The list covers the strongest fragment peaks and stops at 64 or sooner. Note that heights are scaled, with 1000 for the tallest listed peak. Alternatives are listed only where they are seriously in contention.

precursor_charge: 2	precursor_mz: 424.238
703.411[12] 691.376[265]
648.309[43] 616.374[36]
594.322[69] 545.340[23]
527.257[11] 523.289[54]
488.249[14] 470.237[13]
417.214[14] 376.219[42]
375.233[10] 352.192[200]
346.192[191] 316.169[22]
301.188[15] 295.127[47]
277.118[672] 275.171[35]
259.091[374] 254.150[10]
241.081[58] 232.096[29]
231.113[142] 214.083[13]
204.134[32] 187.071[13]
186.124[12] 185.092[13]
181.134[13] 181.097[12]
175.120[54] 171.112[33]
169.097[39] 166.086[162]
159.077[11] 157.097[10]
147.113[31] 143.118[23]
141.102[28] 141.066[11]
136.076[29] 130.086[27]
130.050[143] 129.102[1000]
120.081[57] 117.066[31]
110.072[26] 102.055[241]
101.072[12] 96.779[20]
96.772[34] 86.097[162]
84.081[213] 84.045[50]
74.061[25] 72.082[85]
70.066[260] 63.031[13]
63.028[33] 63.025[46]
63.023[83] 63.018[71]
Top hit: (cam)-VPAFTAGK - 0.90
Formula: C39H62N10O11
Theoretical neutral mass: 846.4600 Da
Share of listed intensity explained: 44%
Cleavages seen: 7 of 7
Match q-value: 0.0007
Observed mass: 846.461 Da
Stretches of unproven order: none
Assignments:
mz,ion
147.113,y(1)
204.134,y(2)
275.171,y(3)
376.219,y(4)
523.289,y(5)
594.322,y(6)
691.376,y(7)
346.192,y(7)++
157.097,b(1)
254.150,b(2)
130.086,y(1)-NH3
186.124,y(2)-H2O
129.102,a(1)
417.214,internal-PAFT
488.249,internal-PAFTA
70.066,immonium P
72.082,immonium V
74.061,immonium T
84.081,immonium K-NH3
120.081,immonium F

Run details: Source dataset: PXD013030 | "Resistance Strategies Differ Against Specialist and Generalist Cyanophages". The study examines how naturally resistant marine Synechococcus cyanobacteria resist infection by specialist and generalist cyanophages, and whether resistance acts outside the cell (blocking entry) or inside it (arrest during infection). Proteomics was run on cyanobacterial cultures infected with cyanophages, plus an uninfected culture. Sample conditions: organism: Synechococcus; treatment: cyanophage infection. Protease for the digest: trypsin. Mass spectrometer: Q Exactive. Fragmentation method: HCD.